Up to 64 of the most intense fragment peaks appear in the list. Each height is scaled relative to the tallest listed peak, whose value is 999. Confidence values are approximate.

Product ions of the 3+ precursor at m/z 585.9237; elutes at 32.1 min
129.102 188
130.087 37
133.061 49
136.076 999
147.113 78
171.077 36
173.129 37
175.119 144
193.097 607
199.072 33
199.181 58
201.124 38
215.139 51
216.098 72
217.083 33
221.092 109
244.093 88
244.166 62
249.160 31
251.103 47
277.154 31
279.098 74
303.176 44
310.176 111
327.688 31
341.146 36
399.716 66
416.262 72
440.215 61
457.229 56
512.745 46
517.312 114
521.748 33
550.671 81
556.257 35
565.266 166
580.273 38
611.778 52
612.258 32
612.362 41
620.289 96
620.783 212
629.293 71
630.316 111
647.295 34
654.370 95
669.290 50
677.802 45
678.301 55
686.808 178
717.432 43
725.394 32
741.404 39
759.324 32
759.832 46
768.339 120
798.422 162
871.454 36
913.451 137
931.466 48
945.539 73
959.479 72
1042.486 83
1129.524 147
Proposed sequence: GYYN[Deamidated]QSEDGSHTLQR
Conf.: 65%
Other contenders: GYYN[Deamidated]QSEDGSHTIQR [35%]
Measured neutral mass: 1754.749 Da
Annotation for the leading candidate: 136.076 -> immonium Y | 175.119 -> y1 | 193.097 -> a2 | 199.072 -> internal SE-18 | 215.139 -> internal TL | 216.098 -> internal QS | 217.083 -> internal SE | 221.092 -> b2 | 244.093 -> internal N[Deamidated]Q | 251.103 -> internal YN[Deamidated]-28 | 279.098 -> internal YN[Deamidated] | 303.176 -> y2 | 327.688 -> y5^2 | 399.716 -> y7^2 | 416.262 -> y3 | 457.229 -> y8^2 | 512.745 -> y9-18^2 | 517.312 -> y4 | 521.748 -> y9^2 | 556.257 -> y10-18^2 | 565.266 -> y10^2 | 620.289 -> y11-18^2 | 620.783 -> y11-17^2 | 629.293 -> y11^2 | 654.370 -> y5 | 677.802 -> y12-18^2 | 678.301 -> y12-17^2 | 686.808 -> y12^2 | 741.404 -> y6 | 759.832 -> y13-17^2 | 768.339 -> y13^2 | 798.422 -> y7 | 913.451 -> y8 | 1042.486 -> y9 | 1129.524 -> y10

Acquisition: The specimen is from Homo sapiens. The sample: material: lung tissue; clinical group: lung adenocarcinoma tumor; method: nanoLC-MS/MS, Q Exactive Plus, data-dependent, label-free. The peptide ions were fragmented by HCD.